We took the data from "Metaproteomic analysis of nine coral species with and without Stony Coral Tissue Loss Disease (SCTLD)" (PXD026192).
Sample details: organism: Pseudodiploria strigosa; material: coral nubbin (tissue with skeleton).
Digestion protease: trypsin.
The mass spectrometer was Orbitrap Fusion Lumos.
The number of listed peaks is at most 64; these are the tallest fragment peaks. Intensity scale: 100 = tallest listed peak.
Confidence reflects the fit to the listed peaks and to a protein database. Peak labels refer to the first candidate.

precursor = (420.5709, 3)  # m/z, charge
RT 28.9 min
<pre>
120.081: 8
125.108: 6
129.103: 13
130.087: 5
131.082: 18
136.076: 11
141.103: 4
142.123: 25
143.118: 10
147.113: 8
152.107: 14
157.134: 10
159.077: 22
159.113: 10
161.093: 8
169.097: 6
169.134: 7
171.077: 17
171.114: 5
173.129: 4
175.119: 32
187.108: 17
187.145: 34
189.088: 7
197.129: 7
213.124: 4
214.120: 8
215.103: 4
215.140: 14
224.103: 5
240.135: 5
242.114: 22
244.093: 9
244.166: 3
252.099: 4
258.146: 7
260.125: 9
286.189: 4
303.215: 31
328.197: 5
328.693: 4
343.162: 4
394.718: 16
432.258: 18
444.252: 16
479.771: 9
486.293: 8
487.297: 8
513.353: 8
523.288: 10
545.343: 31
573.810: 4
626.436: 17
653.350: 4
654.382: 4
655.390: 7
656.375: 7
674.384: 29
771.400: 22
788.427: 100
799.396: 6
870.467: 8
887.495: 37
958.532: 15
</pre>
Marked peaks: 131.08 internal-SA-CO, 143.12 internal-AV-CO, 159.08 internal-SA, 161.09 internal-TS-CO, 171.08 internal-TS-H2O, 171.11 internal-AV, 175.12 y1, 187.15 a2, 189.09 internal-TS, 197.13 b2-H2O, 214.12 internal-VN, 215.14 b2, 240.14 internal-EK-H2O, 242.11 internal-TSA-H2O, 244.09 internal-NE, 258.15 internal-EK, 260.13 internal-TSA, 286.19 y2-NH3, 303.22 y2, 328.69 y5-H2O^2, 343.16 internal-VNE, 394.72 y6^2, 432.26 y3, 444.25 y7^2, 479.77 y8^2, 523.29 y9^2, 545.34 y4, 573.81 y10^2, 656.38 y5-H2O, 674.38 y5, 771.40 y6-NH3, 788.43 y6, 870.47 y7-NH3, 887.50 y7, 958.53 y8
First choice: LTSAVNEIEKR - 99%
Modified residues: none; Theoretical neutral mass: 1258.6881 Da; Precursor mass error: +2.2 ppm; Matched intensity: 72%; Cleavages seen: 10 of 10; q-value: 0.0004